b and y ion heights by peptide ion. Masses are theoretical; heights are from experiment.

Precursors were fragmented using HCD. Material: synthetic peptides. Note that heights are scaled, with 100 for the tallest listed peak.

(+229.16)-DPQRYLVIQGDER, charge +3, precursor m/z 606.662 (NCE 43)
175.119 40 y1
304.162 100 y2
345.197 68 b1
363.708 7 b4++
442.250 4 b2
445.240 4 b5++
476.210 3 y4
501.782 8 b6++
551.316 8 b7++
570.308 5 b3
604.269 4 y5
607.858 3 b8++
671.888 2 b9++
717.353 7 y6
737.394 7 y12++
757.912 3 b11++
816.421 5 y7
929.505 3 y8
1092.568 3 y9

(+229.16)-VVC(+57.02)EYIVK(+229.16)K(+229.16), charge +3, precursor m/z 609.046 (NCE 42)
329.239 100 b1
367.270 9 y2++
376.276 60 y1
416.805 13 y3++
428.307 41 b2
473.347 9 y4++
554.878 16 y5++
588.338 16 b3
619.400 7 y6++
699.415 19 y7++
717.380 36 b4
725.431 4 b8++
733.534 18 y2
748.949 23 y8++
832.602 17 y3
880.444 28 b5
945.686 7 y4
993.528 15 b6
1092.596 10 b7
1108.749 5 y5
1237.792 3 y6
1397.823 2 y7

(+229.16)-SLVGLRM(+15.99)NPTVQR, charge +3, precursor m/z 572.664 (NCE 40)
175.119 100 y1
300.677 13 y5++
303.178 12 y2
317.202 24 b1
402.246 21 y3
428.284 26 b6++
430.286 47 b2
501.802 3 b7++
503.294 14 y4
509.267 2 y8++
529.355 39 b3
558.823 10 b8++
586.376 90 b4
600.346 68 y5
607.350 2 b9++
657.874 8 b10++
699.460 30 b5
714.389 36 y6
771.437 5 b12++

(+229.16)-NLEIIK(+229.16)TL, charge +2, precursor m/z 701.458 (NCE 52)
344.213 100 b1
457.297 39 b2
586.340 89 b3
590.407 7 y3
699.424 12 b4
703.492 3 y4
812.508 2 b5

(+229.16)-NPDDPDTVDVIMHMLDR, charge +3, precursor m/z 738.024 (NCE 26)
175.119 19 y1
290.146 5 y2
336.168 9 y5++
344.213 10 b1
401.689 11 y6++
403.230 6 y3
458.231 11 y7++
507.765 18 y8++
534.270 20 y4
556.293 8 b3
565.278 13 y9++
614.812 9 y10++
665.336 17 y11++
671.320 100 b4
802.370 51 y6
828.890 4 y14++
839.901 10 b13++
883.399 23 b6
905.421 6 b14++
915.454 40 y7
934.930 10 y16++
961.963 5 b15++
984.447 19 b7
1014.522 14 y8
1019.477 23 b16++
1083.516 7 b8
1129.549 33 y9
1198.542 28 b9
1228.618 6 y10
1297.611 13 b10
1410.695 5 b11
1541.735 6 b12

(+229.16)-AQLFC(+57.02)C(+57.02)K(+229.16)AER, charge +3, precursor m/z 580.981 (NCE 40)
175.119 100 y1
301.207 39 b1
304.162 7 y2
375.199 11 y3
429.266 89 b2
446.747 8 y5++
526.763 5 y6++
542.350 67 b3
600.297 9 y7++
656.839 12 y8++
683.872 20 b7++
689.418 33 b4
719.391 9 b8++
720.868 17 y9++
732.457 5 y4
783.912 38 b9++
849.449 10 b5
892.487 6 y5
1009.480 8 b6
1052.518 15 y6
1199.586 17 y7
1312.670 9 y8

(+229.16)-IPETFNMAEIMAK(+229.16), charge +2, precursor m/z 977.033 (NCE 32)
343.254 100 b1
376.276 21 y1
440.307 1 b2
447.313 16 y2
569.350 8 b3
578.353 21 y3
670.397 5 b4
691.437 15 y4
805.910 17 y12++
817.466 4 b5
820.480 12 y5
891.517 16 y6
931.509 6 b6
1022.558 8 y7
1062.549 4 b7
1133.586 4 b8
1136.600 10 y8
1262.629 9 b9
1283.669 6 y9
1375.713 6 b10
1384.717 6 y10
1506.753 6 b11
1513.759 2 y11
1577.791 4 b12
1610.812 67 y12

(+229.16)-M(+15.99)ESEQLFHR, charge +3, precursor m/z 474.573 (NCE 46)
156.593 12 y2++
175.119 100 y1
230.127 5 y3++
312.178 43 y2
377.206 50 b1
459.246 58 y3
506.248 30 b2
572.330 26 y4
593.280 14 b3
700.389 7 y5
722.323 8 b4
829.432 2 y6
850.381 2 b5

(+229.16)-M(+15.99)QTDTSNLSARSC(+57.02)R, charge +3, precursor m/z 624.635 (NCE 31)
175.119 7 y1
576.283 100 y10++
606.312 43 b3
633.796 7 y11++
721.339 21 b4
748.350 14 y13++

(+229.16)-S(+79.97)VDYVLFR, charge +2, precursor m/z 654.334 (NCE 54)
175.119 100 y1
322.187 17 y2
397.169 10 b1
435.271 11 y3
534.340 6 y4
611.264 12 b3
697.403 21 y5
774.327 3 b4
812.430 1 y6

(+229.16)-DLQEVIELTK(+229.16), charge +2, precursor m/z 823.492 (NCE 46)
345.197 100 b1
376.276 21 y1
458.281 34 b2
477.323 16 y2
586.340 51 b3
590.407 11 y3
715.382 78 b4
719.450 7 y4
814.451 28 b5
832.534 4 y5
927.535 9 b6
931.603 2 y6
1056.578 5 b7